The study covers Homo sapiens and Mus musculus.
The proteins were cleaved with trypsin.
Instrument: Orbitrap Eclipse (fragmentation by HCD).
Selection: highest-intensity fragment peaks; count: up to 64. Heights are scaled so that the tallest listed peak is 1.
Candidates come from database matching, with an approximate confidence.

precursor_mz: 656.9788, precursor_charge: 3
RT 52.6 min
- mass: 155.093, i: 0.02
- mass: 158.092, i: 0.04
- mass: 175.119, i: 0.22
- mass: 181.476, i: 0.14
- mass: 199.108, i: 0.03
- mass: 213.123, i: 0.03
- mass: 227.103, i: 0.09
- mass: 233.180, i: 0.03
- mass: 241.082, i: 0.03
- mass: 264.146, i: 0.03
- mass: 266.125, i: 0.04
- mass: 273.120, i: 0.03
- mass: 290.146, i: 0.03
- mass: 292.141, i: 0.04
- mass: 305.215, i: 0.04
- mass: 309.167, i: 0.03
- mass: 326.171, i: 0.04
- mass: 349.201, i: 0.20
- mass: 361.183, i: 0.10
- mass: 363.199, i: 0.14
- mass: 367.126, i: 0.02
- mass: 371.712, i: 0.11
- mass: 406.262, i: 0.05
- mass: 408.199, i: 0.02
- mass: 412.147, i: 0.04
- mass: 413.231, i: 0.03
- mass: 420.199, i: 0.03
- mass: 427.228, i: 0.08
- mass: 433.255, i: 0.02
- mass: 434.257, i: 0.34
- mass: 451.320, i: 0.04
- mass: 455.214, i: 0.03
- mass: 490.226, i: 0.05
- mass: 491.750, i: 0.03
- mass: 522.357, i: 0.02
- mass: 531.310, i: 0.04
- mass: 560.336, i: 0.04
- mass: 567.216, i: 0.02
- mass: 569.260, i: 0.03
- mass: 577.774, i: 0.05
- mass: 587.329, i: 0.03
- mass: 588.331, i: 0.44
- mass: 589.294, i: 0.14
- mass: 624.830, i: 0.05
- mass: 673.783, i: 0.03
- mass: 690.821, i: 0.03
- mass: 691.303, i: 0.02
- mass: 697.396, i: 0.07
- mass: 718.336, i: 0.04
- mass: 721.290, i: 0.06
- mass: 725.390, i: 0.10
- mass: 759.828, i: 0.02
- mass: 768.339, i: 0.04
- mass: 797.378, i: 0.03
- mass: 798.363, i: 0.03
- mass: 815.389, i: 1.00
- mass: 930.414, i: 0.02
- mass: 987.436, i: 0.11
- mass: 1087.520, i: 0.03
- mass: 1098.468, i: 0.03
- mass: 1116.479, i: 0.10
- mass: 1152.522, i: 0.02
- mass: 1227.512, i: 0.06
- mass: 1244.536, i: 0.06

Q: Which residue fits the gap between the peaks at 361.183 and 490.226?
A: A difference of 129.043 is observed; it matches glutamate (E), residue mass 129.043.

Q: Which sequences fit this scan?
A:
* [TMTpro]-EPGHQEGDPEVEADR: 99%

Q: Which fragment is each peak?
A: {"158.092": "y1-NH3", "175.119": "y1", "199.108": "int PE-CO", "227.103": "int PE", "266.125": "int HQ", "273.120": "y2-NH3", "290.146": "y2", "292.141": "int PGH", "305.215": "tag ion", "326.171": "int PEV", "361.183": "y3", "363.199": "b4²⁺", "406.262": "a1", "408.199": "y7²⁺", "420.199": "int PGHQ", "427.228": "b5²⁺", "434.257": "b1", "455.214": "int PEVE", "490.226": "y4", "491.750": "b6²⁺", "531.310": "b2", "560.336": "a3", "569.260": "b8-NH3²⁺", "577.774": "b8²⁺", "588.331": "b3", "589.294": "y5", "690.821": "b10²⁺", "691.303": "y12²⁺", "697.396": "a4", "718.336": "y6", "725.390": "b4", "759.828": "y14-NH3²⁺", "768.339": "y14²⁺", "797.378": "y7-H2O", "798.363": "y7-NH3", "815.389": "y7", "930.414": "y8", "987.436": "y9", "1098.468": "y10-H2O", "1116.479": "y10", "1227.512": "y11-NH3", "1244.536": "y11"}

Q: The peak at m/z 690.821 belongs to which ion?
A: The m/z 690.821 peak is b10²⁺, meaning the first 10 residues (EPGHQEGDPE), charge 2+.